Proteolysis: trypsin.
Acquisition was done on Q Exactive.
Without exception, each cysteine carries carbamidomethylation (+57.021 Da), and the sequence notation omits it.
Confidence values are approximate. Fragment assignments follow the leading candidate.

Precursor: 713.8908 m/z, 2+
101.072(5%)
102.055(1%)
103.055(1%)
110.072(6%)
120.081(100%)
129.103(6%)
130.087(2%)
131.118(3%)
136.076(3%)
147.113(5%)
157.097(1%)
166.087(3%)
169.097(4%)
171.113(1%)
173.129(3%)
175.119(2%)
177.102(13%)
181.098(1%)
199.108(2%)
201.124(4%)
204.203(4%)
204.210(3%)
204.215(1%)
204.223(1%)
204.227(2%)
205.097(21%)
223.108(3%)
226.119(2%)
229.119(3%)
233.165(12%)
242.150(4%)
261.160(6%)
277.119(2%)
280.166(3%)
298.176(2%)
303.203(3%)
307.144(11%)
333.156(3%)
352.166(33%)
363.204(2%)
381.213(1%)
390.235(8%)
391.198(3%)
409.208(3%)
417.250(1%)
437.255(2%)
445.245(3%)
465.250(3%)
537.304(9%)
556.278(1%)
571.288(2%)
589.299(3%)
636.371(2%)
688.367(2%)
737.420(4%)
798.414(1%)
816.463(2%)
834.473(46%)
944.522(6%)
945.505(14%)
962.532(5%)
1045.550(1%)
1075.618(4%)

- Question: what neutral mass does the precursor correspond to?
  1425.767 Da. Working: subtract the proton mass 1.00728 from the m/z, then multiply by 2.

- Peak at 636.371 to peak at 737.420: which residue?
  The step is 101.049; threonine (T) has residue mass 101.048 and matches it.

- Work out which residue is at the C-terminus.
  Residue: lysine (K).

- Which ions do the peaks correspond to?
  - y1+, 147.113
- y3+, 303.203
- y4+, 390.235
- y5+, 537.304
- y6+, 636.371
- y7+, 737.420
- y8+, 834.473
- y9+, 962.532
- y10+, 1075.618
- b2+, 205.097
- b3+, 352.166
- b4+, 465.250
- y1-H2O+, 129.103
- y1-NH3+, 130.087
- y8-H2O+, 816.463
- y9-H2O+, 944.522
- y9-NH3+, 945.505
- a2+, 177.102
- a4+, 437.255
- GV internal, 157.097
- PT-CO internal, 171.113
- TV-CO internal, 173.129
- PT-H2O internal, 181.098
- PT internal, 199.108
- TV internal, 201.124
- QP internal, 226.119
- FI-CO internal, 233.165
- IQ internal, 242.150
- FI internal, 261.160
- PTV-H2O internal, 280.166
- PTV internal, 298.176
- VFSG internal, 391.198
- PTVF internal, 445.245
- PTVFSG internal, 589.299
- immonium Q, 101.072
- immonium F, 120.081

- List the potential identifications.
  GFFIQPTVFSGVK 99%